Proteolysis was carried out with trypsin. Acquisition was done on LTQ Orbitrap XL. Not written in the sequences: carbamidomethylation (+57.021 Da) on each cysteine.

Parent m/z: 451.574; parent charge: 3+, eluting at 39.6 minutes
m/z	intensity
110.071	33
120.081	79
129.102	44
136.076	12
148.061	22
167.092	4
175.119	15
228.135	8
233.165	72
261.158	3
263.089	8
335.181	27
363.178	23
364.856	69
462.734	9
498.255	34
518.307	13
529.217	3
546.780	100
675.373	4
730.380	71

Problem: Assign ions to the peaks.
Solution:
110.07,imm(H)
120.08,imm(F)
175.12,y(1)
233.17,a(2)
261.16,b(2)
363.18,int PAGH
364.86,y(10)+++
462.73,y(8)++
498.26,y(9)++
518.31,y(4)
546.78,y(10)++
730.38,y(6)

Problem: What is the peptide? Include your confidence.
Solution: {"LFPAGHPDKSQR": "99%"}